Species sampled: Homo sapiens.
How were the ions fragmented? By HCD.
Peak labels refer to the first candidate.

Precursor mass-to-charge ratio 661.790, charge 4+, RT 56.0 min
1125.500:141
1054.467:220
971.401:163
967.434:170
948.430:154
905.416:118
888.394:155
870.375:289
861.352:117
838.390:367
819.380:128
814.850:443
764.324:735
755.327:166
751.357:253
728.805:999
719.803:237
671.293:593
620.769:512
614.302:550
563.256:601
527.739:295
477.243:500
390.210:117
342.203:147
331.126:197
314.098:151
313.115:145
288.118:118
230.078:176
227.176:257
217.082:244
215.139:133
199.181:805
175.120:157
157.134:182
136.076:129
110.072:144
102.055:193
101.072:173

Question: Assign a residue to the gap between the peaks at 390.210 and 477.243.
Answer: Gap of 87.033 observed, consistent with residue mass 87.032 for serine (S).

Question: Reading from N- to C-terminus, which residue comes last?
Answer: Arginine (R).

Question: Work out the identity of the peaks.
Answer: 728.805: y13++, 199.181: a2, 764.324: y14++, 563.256: y10++, 671.293: y12++, 614.302: y5, 620.769: y11++, 477.243: y4, 814.850: y15++, 838.390: y7, 527.739: y9++, 870.375: b8-H2O, 227.176: b2, 751.357: y6, 217.082: int ES, 719.803: y13-H2O++, 1054.467: y9, 331.126: int DNT, 102.055: immonium E, 230.078: int DN, 101.072: immonium Q, 967.434: y8, 755.327: y14-H2O++, 971.401: y18-NH3++, 175.120: y1, 888.394: b8, 342.203: b3, 313.115: int DNT-H2O, 110.072: immonium H, 1125.500: y10, 288.118: int TAD, 390.210: y3

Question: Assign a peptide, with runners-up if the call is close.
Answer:
1. LLDNTESDQTADTDASESHHSTNR | almost certain, 99%

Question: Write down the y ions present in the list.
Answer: y1, y3, y4, y5, y6, y7, y8, y9, y10, y11, y12, y13, y14 and y15.